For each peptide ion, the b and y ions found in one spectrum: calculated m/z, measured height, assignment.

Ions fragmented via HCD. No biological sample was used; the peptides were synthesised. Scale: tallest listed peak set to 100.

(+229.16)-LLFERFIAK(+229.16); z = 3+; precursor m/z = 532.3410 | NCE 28
343.254 15 [b1]
354.236 5 [y4++]
376.276 29 [y1]
432.287 93 [y5++]
444.779 100 [b5++]
447.313 71 [y2]
456.338 13 [b2]
560.397 35 [y3]
570.342 13 [y7++]
574.855 7 [b7++]
603.407 19 [b3]
610.374 16 [b8++]
626.884 40 [y8++]
707.465 37 [y4]
732.449 31 [b4]

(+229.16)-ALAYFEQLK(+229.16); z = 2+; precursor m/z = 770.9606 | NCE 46
301.207 100 [b1]
376.276 32 [y1]
414.291 73 [b2]
485.328 68 [b3]
489.360 14 [y2]
617.418 6 [y3]
648.392 27 [b4]
746.461 4 [y4]
795.460 8 [b5]
893.529 3 [y5]
924.503 6 [b6]
1052.561 1 [b7]

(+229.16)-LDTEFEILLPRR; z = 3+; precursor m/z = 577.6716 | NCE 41
175.119 96 [y1]
214.640 9 [y3++]
271.182 11 [y4++]
327.724 7 [y5++]
343.254 14 [b1]
384.266 34 [y6++]
428.273 41 [y3]
448.787 3 [y7++]
458.281 31 [b2]
522.322 15 [y8++]
541.357 15 [y4]
559.329 26 [b3]
654.441 24 [y5]
688.371 100 [b4]
694.880 8 [y11++]
767.525 8 [y6]
778.948 8 [b11++]
835.440 40 [b5]
896.568 6 [y7]
964.482 66 [b6]
1043.636 3 [y8]
1077.567 12 [b7]
1190.651 3 [b8]

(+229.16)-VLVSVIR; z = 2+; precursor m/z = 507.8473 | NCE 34
175.119 100 [y1]
288.203 4 [y2]
329.239 40 [b1]
387.271 4 [y3]
442.323 24 [b2]
474.303 11 [y4]
541.391 26 [b3]
573.372 15 [y5]
628.423 52 [b4]
686.456 46 [y6]
727.492 68 [b5]
840.576 33 [b6]

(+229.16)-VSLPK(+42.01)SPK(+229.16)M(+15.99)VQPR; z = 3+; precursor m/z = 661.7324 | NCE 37
175.119 17 [y1]
272.172 35 [y2]
329.239 73 [b1]
398.760 7 [b5++]
400.230 14 [y3]
416.271 82 [b2]
442.276 7 [b6++]
499.299 11 [y4]
529.355 100 [b3]
550.826 10 [y7++]
594.342 6 [y8++]
669.431 29 [b8++]
727.921 25 [y10++]
742.949 3 [b9++]
784.463 3 [y11++]
792.483 5 [b10++]
827.979 9 [y12++]
856.513 7 [b11++]
883.545 50 [b6]
1100.645 3 [y7]
1454.835 2 [y10]

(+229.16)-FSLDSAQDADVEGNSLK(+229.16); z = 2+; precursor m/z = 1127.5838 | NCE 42
376.276 74 [y1]
377.239 57 [b1]
464.271 65 [b2]
489.360 22 [y2]
576.392 23 [y3]
577.355 18 [b3]
690.435 8 [y4]
692.382 100 [b4]
747.456 23 [y5]
779.414 28 [b5]
850.451 13 [b6]
876.499 8 [y6]
975.567 8 [y7]
978.509 9 [b7]
1090.594 3 [y8]
1093.536 18 [b8]
1161.631 4 [y9]
1164.573 2 [b9]
1279.600 14 [b10]

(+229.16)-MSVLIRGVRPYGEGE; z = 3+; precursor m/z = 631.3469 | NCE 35
148.060 48 [y1]
205.082 92 [y2]
334.124 4 [y3]
361.211 17 [b1]
391.146 4 [y4]
448.243 23 [b2]
465.294 49 [b6++]
493.805 11 [b7++]
543.339 13 [b8++]
547.311 92 [b3]
560.281 7 [y10++]
616.823 9 [y11++]
621.389 31 [b9++]
651.262 47 [y6]
660.395 100 [b4]
673.365 9 [y12++]
722.899 7 [y13++]
766.415 37 [y14++]
773.479 13 [b5]
807.363 11 [y7]
906.432 8 [y8]
963.453 53 [y9]

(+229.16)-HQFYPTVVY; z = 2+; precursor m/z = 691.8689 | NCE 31
182.081 7 [y1]
281.150 12 [y2]
367.229 6 [b1]
403.213 41 [b4++]
451.740 7 [b5++]
495.288 14 [b2]
502.264 21 [b6++]
551.798 3 [b7++]
578.318 3 [y5]
642.356 43 [b3]
805.419 100 [b4]
902.472 1 [b5]
1003.520 18 [b6]
1102.588 17 [b7]
1201.657 2 [b8]